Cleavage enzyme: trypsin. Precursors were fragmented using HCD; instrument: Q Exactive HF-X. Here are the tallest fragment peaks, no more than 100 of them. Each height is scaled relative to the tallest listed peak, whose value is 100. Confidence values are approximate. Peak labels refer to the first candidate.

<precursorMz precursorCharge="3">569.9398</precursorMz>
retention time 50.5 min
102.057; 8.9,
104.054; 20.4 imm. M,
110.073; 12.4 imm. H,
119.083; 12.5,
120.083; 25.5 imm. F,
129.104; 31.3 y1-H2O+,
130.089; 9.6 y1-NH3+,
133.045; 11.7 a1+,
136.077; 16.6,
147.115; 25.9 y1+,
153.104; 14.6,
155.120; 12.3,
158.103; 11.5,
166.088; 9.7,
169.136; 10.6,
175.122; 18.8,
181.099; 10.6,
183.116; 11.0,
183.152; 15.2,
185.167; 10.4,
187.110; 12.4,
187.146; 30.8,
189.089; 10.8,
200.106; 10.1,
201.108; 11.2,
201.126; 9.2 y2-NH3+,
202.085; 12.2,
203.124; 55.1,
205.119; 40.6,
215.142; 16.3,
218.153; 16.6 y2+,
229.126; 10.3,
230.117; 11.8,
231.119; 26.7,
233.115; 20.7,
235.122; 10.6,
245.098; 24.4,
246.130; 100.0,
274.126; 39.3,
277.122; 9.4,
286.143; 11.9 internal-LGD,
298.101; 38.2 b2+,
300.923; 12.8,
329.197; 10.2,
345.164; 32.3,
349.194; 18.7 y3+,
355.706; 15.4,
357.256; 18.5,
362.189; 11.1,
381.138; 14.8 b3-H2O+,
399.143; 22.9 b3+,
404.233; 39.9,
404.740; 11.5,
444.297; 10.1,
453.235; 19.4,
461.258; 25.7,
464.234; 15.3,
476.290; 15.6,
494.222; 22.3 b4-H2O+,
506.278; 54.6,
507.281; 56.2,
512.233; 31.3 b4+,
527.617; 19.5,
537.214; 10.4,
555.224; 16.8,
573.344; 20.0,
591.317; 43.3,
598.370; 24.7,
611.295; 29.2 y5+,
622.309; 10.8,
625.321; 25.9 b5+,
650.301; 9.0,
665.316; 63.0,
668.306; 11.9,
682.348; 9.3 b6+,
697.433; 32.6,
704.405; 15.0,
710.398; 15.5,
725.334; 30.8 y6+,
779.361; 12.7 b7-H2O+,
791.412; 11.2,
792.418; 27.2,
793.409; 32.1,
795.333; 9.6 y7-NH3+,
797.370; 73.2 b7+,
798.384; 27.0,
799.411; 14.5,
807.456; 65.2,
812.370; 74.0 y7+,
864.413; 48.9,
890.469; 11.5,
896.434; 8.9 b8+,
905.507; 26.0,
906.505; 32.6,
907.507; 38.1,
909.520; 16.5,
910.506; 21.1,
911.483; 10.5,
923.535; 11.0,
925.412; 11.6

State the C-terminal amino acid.
Lysine, K.

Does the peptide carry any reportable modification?
Yes, the peptide has carbamidomethylation on C1.

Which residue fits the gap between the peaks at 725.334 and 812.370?
The interval measures 87.036 and matches serine (S), residue mass 87.032.

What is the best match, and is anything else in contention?
C[+57.0215]HTILGDVSNFDMAK
Posterior probability: 99%
Likely interfering peptide: KNLIEVPM[+15.9949]VESTIPHEVIGR (4+), giving y1+ 175.12, y4+ 444.30, y5+ 573.34, b6+ 697.43, y6+ 710.40, y7+ 807.46